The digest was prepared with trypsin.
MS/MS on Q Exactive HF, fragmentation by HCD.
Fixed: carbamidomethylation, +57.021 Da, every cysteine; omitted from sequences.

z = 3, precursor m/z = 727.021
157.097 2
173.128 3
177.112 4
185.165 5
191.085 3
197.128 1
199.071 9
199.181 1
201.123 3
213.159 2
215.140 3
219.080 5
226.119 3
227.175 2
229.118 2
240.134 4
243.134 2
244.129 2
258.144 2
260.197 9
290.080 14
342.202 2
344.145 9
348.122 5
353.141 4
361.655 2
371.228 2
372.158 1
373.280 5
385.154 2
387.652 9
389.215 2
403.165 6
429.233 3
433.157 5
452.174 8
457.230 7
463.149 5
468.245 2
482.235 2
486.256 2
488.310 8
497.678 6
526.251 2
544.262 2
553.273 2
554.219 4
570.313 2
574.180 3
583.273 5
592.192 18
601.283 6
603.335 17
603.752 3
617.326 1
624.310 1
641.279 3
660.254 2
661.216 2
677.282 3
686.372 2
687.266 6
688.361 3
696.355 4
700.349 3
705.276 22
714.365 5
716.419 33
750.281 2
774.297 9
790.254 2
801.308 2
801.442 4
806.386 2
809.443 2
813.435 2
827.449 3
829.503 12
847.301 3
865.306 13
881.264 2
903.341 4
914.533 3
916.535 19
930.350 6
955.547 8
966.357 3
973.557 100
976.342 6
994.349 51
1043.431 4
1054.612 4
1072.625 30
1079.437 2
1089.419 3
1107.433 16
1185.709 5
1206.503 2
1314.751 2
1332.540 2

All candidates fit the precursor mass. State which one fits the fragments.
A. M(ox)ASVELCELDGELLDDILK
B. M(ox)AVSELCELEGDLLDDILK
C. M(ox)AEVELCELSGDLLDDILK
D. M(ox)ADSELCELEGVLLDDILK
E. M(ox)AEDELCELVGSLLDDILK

E, namely M(ox)AEDELCELVGSLLDDILK. Counting the matched b and y ions gives 7 for A, 7 for B, 8 for C, 7 for D and 20 for E.

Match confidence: almost certain, 99%
Peak identities: 973.557 = y9, 994.349 = b8, 716.419 = y6, 1072.625 = y10, 705.276 = b6, 916.535 = y8, 592.192 = b5, 603.335 = y5, 1107.433 = b9, 290.080 = CE internal, 865.306 = b7, 829.503 = y7, 260.197 = y2, 344.145 = LDD internal, 488.310 = y4, 955.547 = y9-H2O, 457.230 = LLDD internal, 976.342 = b8-H2O, 403.165 = ELC internal, 687.266 = b6-H2O, 930.350 = b8-CH4SO, 373.280 = y3, 348.122 = b3, 463.149 = b4, 1185.709 = y11, 219.080 = b2, 185.165 = LV-CO internal, 240.134 = GSL-H2O internal, 1043.431 = b9-CH4SO, 1054.612 = y10-H2O, 641.279 = b6-CH4SO, 429.233 = SLLD internal, 226.119 = VGS-H2O internal, 677.282 = a6, 1089.419 = b9-H2O, 847.301 = b7-H2O, 201.123 = SL internal, 966.357 = a8, 173.128 = SL-CO internal, 191.085 = a2, 215.140 = EL-CO internal, 574.180 = b5-H2O, 371.228 = GSLL internal, 1314.751 = y12, 244.129 = VGS internal, 157.097 = VG internal, 1332.540 = b12-H2O, 243.134 = EL internal, 227.175 = LL internal, 1079.437 = a9, 258.144 = GSL internal, 1206.503 = b10, 385.154 = ELC-H2O internal, 229.118 = LD internal, 342.202 = ELV internal, 213.159 = LV internal, 801.308 = b7-CH4SO, 199.181 = LL-CO internal